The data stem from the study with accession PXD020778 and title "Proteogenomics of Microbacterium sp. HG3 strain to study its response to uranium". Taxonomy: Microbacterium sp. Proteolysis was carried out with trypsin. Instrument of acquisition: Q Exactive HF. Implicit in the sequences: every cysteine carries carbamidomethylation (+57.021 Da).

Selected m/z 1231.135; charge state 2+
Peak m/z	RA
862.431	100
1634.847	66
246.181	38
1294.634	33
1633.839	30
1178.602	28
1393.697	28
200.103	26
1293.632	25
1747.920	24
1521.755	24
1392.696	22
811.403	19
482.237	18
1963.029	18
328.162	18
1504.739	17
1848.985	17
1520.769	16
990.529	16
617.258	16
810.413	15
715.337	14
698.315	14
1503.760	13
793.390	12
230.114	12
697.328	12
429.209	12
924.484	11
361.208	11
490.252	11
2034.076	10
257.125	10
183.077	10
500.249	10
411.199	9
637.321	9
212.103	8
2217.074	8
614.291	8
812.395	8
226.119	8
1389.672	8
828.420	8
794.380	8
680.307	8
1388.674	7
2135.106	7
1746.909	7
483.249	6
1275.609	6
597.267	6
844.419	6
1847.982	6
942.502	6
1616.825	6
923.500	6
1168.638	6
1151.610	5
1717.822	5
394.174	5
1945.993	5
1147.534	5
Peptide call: AQQTANTILQVDSTKPQFEDVK
Assignment confidence: almost certain, 99%
Close rivals: none
Modified residues: none
Backbone bonds with an ion: 17 of 21
Residues whose order the peaks leave open: A1-Q2, S13-T14, P16-Q17, V21-K22
Fragment matches: 246.18 (y2+), 361.21 (y3+), 490.25 (y4+), 637.32 (y5+), 862.43 (y7+), 990.53 (y8+), 1178.60 (y10+), 1293.63 (y11+), 1392.70 (y12+), 1520.77 (y13+), 1633.84 (y14+), 1746.91 (y15+), 1847.98 (y16+), 924.48 (y16++), 200.10 (b2+), 328.16 (b3+), 429.21 (b4+), 500.25 (b5+), 614.29 (b6+), 715.34 (b7+), 828.42 (b8+), 1168.64 (b11+), 844.42 (y7-H2O+), 1275.61 (y11-H2O+), 1616.83 (y14-NH3+), 183.08 (b2-NH3+), 411.20 (b4-H2O+), 482.24 (b5-H2O+), 597.27 (b6-NH3+), 697.33 (b7-H2O+), 698.32 (b7-NH3+), 810.41 (b8-H2O+), 811.40 (b8-NH3+), 923.50 (b9-H2O+), 1151.61 (b11-NH3+), 212.10 (internal QT-H2O), 226.12 (internal PQ), 230.11 (internal QT), 257.13 (internal QQ), 617.26 (internal PQFED), 1294.63 (y11+ M+1), 1393.70 (y12+ M+1)